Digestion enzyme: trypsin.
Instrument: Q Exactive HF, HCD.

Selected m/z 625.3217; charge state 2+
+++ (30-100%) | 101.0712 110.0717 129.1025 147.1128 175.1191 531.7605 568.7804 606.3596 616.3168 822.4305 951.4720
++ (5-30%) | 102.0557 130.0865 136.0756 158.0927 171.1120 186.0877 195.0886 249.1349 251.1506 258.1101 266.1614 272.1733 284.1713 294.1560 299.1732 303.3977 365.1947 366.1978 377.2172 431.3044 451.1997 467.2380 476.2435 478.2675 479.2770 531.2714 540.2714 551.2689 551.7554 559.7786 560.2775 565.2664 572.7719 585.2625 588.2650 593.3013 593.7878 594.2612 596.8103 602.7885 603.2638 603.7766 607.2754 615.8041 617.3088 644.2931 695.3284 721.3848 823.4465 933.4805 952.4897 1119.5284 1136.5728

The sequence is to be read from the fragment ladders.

The precursor at m/z 625.3217, charge 2+, has a neutral mass of 1248.629 Da.

Stepping through the y ions from the C-terminus, beginning from water plus a proton (19.018):
y1 175.1191: +156.1013 = R
y3 377.2172: +202.0981 = perhaps T + T
y4 478.2675: +101.0503 = T
y5 606.3596: +128.0921 = K
y6 721.3848: +115.0252 = D
y7 822.4305: +101.0457 = T
y8 951.4720: +129.0415 = E
From the last y ion to the intact peptide (MH+): 298.16 = a gap (residues unknown)

b series | from N-terminus | start H+ (1.007):
b2 171.1120: +170.1047 = a gap that could be A + V, or G + L/I
b3 299.1732: +128.0612 = Q
b? 644.2931: +345.1199 = a gap (residues unknown)

These steps get as far as [170.1047]QETDKT[202.0981]R, leaving the gaps open.

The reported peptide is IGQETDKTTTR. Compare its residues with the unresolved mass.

170.1047 = IG (calculated 170.106)
202.0981 = TT (calculated 202.095)
Its calculated mass is 1248.631 Da, and the precursor gives 1248.629.

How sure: high, 99%
Peak annotations: 568.78 (y10^2); 175.12 (y1); 822.43 (y7); 951.47 (y8); 101.07 (Imm-Q); 606.36 (y5); 531.76 (y9-NH3^2); 616.32 (precursor-H2O^2); 721.38 (y6); 478.27 (y4); 531.27 (y9-H2O^2); 540.27 (y9^2); 299.17 (b3); 1136.57 (y10); 560.28 (y10-NH3^2); 186.09 (int GQ); 171.11 (b2); 644.29 (b6); 158.09 (y1-NH3); 377.22 (y3); 476.24 (y8^2); 559.78 (y10-H2O^2); 467.24 (y8-H2O^2); 933.48 (y8-H2O); 1119.53 (y10-NH3); 258.11 (int QE); 102.06 (Imm-E)